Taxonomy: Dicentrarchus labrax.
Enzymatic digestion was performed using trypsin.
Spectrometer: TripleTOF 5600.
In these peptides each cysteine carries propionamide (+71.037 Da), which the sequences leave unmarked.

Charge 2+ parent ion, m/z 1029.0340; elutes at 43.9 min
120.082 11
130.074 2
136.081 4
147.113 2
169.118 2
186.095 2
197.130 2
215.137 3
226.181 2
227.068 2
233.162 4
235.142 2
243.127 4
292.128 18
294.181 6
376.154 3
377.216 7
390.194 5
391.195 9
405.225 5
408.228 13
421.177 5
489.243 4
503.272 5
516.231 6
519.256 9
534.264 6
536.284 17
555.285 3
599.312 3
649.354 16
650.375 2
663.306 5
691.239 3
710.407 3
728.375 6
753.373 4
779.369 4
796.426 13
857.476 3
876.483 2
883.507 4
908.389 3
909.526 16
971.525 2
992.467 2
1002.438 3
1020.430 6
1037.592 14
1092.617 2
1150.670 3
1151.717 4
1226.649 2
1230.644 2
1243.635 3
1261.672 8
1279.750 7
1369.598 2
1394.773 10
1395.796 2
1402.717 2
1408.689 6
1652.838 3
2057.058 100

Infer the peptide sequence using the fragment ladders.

Converting the precursor at m/z 1029.0340 (2+) to neutral mass gives 2056.053 Da.

y series, reading in from the C-terminus, initial value water plus a proton (19.018):
y1 147.113: +128.095 = K
y2 294.181: +147.068 = F
y3 408.228: +114.047 = N
y4 536.284: +128.056 = Q
y5 649.354: +113.070 = L/I
y6 796.426: +147.072 = F
y7 909.526: +113.100 = L/I
y 1279.750: +370.224 = a stretch of undetermined residues
y 1394.773: +115.023 = D
y 1652.838: +258.065 = a stretch of undetermined residues
From: last y ion; to: whole peptide (MH+); difference: 404.22 = a stretch of undetermined residues

Reading from the N-terminal end, the b series starts at a proton (1.007):
b 292.128: +291.121 = possibly Q + Y (order not shown)
b 534.264: +242.136 = possibly E + L/I, or K + N (order not shown)
b 663.306: +129.042 = E
b 1408.689: +745.383 = a stretch of undetermined residues

Given the precursor mass, the b ion at 292.128 and the y ion at 1652.838 break bonds that are 113.10 apart: L/I
Given the precursor mass, the b ion at 534.264 and the y ion at 1652.838 break bonds that are 129.03 apart: E

These singly charged ions give only part of the sequence: {291.121}LEED{370.224}LFLQNFK. Each L may be isoleucine.

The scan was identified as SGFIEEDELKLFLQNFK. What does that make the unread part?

291.121: SGF, 291.122 by calculation
370.224: ELK, 370.222 by calculation
Calculated mass 2056.052 Da; observed 2056.053 Da.

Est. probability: 99%
Explained peaks:
| m/z | ion |
|---|---|
| 2057.058 | precursor |
| 292.128 | b3 |
| 536.284 | y4 |
| 909.526 | y7 |
| 649.354 | y5 |
| 408.228 | y3 |
| 796.426 | y6 |
| 120.082 | Imm-F |
| 1394.773 | y11 |
| 391.195 | y3-NH3 |
| 519.256 | y4-NH3 |
| 1279.750 | y10 |
| 1408.689 | b12 |
| 294.181 | y2 |
| 534.264 | b5 |
| 663.306 | b6 |
| 1002.438 | b9-H2O |
| 1243.635 | b11-H2O |
| 1652.838 | y13 |
| 147.113 | y1 |